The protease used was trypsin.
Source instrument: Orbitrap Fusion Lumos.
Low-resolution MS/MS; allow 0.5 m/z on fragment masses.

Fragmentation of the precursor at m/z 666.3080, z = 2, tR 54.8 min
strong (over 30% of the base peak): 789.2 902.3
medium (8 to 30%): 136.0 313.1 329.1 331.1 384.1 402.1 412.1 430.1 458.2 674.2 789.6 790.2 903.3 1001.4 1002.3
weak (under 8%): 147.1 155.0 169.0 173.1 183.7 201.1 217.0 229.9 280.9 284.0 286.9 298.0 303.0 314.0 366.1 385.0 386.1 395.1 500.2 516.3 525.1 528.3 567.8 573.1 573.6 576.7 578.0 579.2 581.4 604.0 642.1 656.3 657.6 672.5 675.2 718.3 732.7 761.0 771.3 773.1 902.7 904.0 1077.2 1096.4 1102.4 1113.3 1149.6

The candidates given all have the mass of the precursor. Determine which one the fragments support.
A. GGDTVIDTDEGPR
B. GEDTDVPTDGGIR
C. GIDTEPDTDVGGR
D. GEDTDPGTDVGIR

A, peptide GGDTVIDTDEGPR. Matched b and y ions per candidate: 12 for A, 2 for B, 4 for C and 4 for D.

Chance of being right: 99%
Assigned peaks: b3 = 229.9, a4 = 303.0, b4-H2O = 313.1, y3 = 329.1, b4 = 331.1, y7^2 = 395.1, a5 = 402.1, b5-H2O = 412.1, b5 = 430.1, y4 = 458.2, b6-H2O = 525.1, y5 = 573.1, y6-H2O = 656.3, y6 = 674.2, y6+i = 675.2, y7-H2O = 771.3, y7 = 789.2, y8 = 902.3, y9 = 1001.4, y9+i = 1002.3, y10 = 1102.4